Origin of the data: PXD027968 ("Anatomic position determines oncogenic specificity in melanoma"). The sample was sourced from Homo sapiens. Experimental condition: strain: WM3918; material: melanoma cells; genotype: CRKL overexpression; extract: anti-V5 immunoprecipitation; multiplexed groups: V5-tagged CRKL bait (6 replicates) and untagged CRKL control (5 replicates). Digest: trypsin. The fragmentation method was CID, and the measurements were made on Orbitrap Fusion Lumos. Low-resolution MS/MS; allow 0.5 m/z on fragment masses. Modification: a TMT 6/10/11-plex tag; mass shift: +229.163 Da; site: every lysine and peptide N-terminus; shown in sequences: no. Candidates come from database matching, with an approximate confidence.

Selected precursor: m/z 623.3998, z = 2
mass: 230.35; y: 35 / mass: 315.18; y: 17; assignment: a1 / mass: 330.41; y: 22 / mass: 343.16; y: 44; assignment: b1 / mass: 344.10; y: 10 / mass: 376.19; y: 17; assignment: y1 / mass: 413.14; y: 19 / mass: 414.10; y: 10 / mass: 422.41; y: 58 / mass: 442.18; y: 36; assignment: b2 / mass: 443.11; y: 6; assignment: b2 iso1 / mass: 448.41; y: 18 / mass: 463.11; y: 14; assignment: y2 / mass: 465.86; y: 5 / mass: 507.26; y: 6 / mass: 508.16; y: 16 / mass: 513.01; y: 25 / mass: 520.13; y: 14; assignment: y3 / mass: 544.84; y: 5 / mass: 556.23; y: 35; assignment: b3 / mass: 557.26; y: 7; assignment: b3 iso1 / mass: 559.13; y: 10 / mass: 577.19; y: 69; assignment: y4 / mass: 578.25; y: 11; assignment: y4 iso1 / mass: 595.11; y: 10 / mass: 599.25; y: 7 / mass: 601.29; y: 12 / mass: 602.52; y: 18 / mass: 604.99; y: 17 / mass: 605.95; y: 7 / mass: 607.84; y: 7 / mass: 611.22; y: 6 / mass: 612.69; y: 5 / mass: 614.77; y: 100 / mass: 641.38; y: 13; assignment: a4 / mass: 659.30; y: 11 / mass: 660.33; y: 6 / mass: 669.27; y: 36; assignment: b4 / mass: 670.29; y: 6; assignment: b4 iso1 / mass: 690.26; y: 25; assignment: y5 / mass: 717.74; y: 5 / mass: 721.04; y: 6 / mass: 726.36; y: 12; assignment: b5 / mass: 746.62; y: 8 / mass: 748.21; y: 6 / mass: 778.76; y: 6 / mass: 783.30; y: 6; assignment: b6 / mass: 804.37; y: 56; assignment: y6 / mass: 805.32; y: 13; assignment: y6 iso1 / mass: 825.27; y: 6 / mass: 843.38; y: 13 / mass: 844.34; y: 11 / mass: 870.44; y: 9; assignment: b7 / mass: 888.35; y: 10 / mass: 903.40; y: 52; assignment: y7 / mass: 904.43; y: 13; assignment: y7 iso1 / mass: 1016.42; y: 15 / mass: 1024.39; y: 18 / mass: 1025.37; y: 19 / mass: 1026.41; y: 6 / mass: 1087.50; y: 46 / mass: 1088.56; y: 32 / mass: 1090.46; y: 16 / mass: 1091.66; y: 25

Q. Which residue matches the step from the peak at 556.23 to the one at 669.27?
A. It works out to 113.04, which fits leucine or isoleucine (L/I) (residue mass 113.08).

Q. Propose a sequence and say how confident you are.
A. LVNLGGSK [0.99]

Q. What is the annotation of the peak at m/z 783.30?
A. The annotation at m/z 783.30 is b6, which stands for the first 6 residues (LVNLGG), charge 1+.

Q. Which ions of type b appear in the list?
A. b1, b2, b3, b4, b5, b6 and b7.